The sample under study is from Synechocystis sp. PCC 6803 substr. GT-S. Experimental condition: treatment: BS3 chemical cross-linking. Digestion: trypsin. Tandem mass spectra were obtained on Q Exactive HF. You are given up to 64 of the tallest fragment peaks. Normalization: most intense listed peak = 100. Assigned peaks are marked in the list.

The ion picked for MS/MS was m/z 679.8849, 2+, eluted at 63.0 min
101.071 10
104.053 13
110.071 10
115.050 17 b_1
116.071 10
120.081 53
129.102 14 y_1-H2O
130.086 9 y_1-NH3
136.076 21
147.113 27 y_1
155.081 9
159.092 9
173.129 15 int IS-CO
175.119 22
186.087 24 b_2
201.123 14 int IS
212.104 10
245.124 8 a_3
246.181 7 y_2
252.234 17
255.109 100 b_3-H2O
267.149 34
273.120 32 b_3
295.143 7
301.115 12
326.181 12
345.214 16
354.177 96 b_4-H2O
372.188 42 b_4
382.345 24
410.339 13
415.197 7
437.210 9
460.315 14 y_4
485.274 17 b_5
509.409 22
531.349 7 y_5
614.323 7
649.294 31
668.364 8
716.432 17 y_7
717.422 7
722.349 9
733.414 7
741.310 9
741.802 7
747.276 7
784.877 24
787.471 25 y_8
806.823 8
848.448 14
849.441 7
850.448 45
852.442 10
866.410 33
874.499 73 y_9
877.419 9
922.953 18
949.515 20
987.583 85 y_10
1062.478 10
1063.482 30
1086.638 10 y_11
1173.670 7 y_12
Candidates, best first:
#1 [Carbamyl]-AASVISANAATIVK, 0.90
Formula: C58H103N17O20
Mass error: -0.9 ppm
Share of listed intensity explained: 50%
Bonds covered: 11 of 13
Source protein: Allophycocyanin beta chain (apcB, Q01952)
Location: 40-53
Organism: Synechocystis sp.
Measured neutral mass: 1357.755 Da
Order not shown by the fragments: N8-A9, T11-I12